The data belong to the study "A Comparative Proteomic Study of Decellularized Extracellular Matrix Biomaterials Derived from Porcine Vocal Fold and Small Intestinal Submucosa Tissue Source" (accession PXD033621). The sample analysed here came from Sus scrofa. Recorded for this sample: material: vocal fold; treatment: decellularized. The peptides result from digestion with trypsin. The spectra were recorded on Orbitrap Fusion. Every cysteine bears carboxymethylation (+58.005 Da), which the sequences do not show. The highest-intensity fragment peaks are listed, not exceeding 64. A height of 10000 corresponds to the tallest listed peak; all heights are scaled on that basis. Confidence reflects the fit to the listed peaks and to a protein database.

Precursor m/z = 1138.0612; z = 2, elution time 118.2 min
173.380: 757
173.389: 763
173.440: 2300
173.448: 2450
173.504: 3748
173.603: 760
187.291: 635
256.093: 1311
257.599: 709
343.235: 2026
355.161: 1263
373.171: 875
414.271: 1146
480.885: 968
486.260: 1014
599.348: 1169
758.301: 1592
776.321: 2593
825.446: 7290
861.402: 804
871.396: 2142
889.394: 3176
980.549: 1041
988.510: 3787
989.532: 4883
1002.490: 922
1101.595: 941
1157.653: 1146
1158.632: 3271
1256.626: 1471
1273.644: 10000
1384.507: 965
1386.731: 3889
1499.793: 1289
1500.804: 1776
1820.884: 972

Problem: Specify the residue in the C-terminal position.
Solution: Lysine, i.e. K.

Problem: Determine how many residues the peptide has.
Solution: The peptide is 21 residues long.

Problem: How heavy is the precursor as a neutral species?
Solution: Using (m/z − 1.00728) × 2, the mass is 2274.108 Da.

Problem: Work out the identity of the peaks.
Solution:
ion	m/z
y3 +PVK	343.235
y4 +A	414.271
y6 +GQ	599.348
y8 +PE	825.446
y9 +Y	988.510
y10 +L	1101.595
y11 +G	1158.632
y12 +N[Deamidated]	1273.644
y13 +I	1386.731
y14 +L	1499.793
b4	373.171
b5 +L	486.260
b7 +CE	776.321
b8 +L	889.394
b9 +I	1002.490
y12-NH3	1256.626
b3-H2O	256.093
b4-H2O	355.161
b7-H2O	758.301
b8-H2O	871.396
a8	861.402
y14 13C	1500.804

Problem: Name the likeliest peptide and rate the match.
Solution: DGTVLCELIN[Deamidated]GLYPEGQAPVK (prob. 98%)

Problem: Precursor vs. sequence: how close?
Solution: From the calculated m/z, 1138.0618, an error of -0.5 ppm follows.